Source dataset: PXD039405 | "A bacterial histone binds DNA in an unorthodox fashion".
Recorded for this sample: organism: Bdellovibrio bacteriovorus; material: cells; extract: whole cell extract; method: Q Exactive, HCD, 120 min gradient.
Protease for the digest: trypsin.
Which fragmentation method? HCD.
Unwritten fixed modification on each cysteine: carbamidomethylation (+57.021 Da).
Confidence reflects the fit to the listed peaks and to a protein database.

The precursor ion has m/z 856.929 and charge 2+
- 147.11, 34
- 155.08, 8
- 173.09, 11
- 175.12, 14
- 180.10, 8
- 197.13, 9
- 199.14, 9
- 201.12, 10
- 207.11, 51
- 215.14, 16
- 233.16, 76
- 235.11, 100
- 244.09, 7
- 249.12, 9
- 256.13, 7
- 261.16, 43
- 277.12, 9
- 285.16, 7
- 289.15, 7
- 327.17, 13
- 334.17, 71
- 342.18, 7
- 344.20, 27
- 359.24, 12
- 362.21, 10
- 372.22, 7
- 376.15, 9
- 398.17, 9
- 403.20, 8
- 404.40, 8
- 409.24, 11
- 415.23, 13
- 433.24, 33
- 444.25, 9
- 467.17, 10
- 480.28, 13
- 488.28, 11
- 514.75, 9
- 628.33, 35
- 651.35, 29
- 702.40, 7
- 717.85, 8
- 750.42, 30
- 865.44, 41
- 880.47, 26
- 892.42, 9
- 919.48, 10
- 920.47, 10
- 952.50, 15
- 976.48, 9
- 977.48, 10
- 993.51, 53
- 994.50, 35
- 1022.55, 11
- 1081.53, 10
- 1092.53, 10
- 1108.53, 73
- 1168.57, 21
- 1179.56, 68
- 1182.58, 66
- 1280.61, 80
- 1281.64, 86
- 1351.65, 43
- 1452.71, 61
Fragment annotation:
175.12 → y_1 +R
359.24 → y_3 +AL
488.28 → y_4 +E
651.35 → y_5 +Y
750.42 → y_6 +V
865.44 → y_7 +D
993.51 → y_8 +Q
1108.53 → y_9 +D
1179.56 → y_10 +A
1280.61 → y_11 +T
1351.65 → y_12 +A
1452.71 → y_13 +T
261.16 → b_2 +FL
362.21 → b_3 +T
433.24 → b_4 +A
976.48 → y_8-NH3
717.85 → y_13-H2O^2
344.20 → b_3-H2O
415.23 → b_4-H2O
233.16 → a_2
155.08 → internal TA-H2O
173.09 → internal TA
197.13 → internal LT-H2O
215.14 → internal LT
244.09 → internal DQ
977.48 → y_8-NH3 iso1
Possible identities:
1) FLTATADQDVYEALR (confidence 0.99)
Mods: none; Formula: C76H117N19O26; Calculated mass: 1711.8417 Da; Matched intensity: 50%; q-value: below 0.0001; Observed mass: 1711.843 Da; Stretches of unproven order: F1-L2, A13-L14
Likely co-fragmented peptide: SFVVVTEMNQVAYVK, 2+, precursor 857.45. Ions: y_1 147.11, b_2 235.11, b_3 334.17, y_3 409.24, y_4 480.28, y_10 1182.58